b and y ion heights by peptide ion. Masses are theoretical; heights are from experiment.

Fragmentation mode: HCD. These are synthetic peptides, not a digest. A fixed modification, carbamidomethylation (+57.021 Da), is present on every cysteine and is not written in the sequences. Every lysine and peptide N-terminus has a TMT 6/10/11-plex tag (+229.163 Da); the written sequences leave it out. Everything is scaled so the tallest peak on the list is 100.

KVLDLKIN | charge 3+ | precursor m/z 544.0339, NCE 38
ion at 457.807, 100 = b4++
ion at 343.752, 26 = b2++
ion at 716.487, 26 = y4
ion at 294.218, 22 = b1++
ion at 400.294, 22 = b3++
ion at 514.349, 17 = b5++
ion at 603.403, 9 = y3
ion at 692.978, 9 = b6++
ion at 831.514, 9 = y5
ion at 914.608, 9 = b4
ion at 587.428, 4 = b1
ion at 944.598, 4 = y6
ion at 1043.666, 4 = y7

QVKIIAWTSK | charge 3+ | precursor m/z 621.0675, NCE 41
ion at 464.323, 100 = b4++
ion at 407.781, 86 = b3++
ion at 376.276, 85 = y1
ion at 520.865, 65 = b5++
ion at 821.472, 57 = y5
ion at 564.355, 56 = y3
ion at 750.435, 49 = y4
ion at 358.229, 44 = b1
ion at 463.308, 42 = y2
ion at 556.384, 39 = b6++
ion at 934.556, 23 = y6
ion at 457.297, 19 = b2
ion at 814.555, 16 = b3
ion at 927.639, 15 = b4
ion at 1111.760, 13 = b6
ion at 752.487, 12 = y9++
ion at 1047.640, 12 = y7
ion at 649.423, 8 = b7++
ion at 699.947, 8 = b8++
ion at 1040.723, 8 = b5
ion at 702.953, 6 = y8++

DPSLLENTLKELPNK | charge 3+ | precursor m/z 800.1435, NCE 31
ion at 345.197, 100 = b1
ion at 587.371, 100 = y3
ion at 1027.617, 100 = y14++
ion at 906.530, 75 = b12++
ion at 785.466, 50 = b10++
ion at 849.988, 50 = b11++
ion at 700.456, 25 = y4

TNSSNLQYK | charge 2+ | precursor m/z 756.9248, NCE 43
ion at 733.368, 100 = b5
ion at 376.276, 84 = y1
ion at 539.339, 73 = y2
ion at 331.218, 46 = b1
ion at 445.261, 44 = b2
ion at 846.452, 42 = b6
ion at 667.398, 40 = y3
ion at 532.293, 35 = b3
ion at 619.325, 35 = b4
ion at 974.510, 35 = b7
ion at 780.482, 18 = y4
ion at 894.525, 12 = y5
ion at 981.557, 11 = y6
ion at 1137.574, 7 = b8
ion at 1068.589, 5 = y7
ion at 1182.632, 5 = y8

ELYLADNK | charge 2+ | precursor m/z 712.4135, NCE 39
ion at 359.213, 100 = b1
ion at 490.319, 53 = y2
ion at 472.297, 51 = b2
ion at 635.360, 37 = b3
ion at 376.276, 21 = y1
ion at 676.383, 16 = y4
ion at 748.444, 16 = b4
ion at 934.508, 13 = b6
ion at 605.346, 11 = y3
ion at 789.467, 10 = y5
ion at 819.481, 7 = b5
ion at 952.530, 7 = y6
ion at 1065.614, 5 = y7
ion at 1048.551, 2 = b7

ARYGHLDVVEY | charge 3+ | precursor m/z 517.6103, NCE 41
ion at 521.785, 100 = b7++
ion at 182.081, 13 = y1
ion at 407.730, 9 = b5++
ion at 571.319, 6 = b8++
ion at 464.272, 4 = b6++
ion at 814.452, 3 = b5
ion at 1042.563, 3 = b7
ion at 620.854, 1 = b9++
ion at 677.393, 1 = b4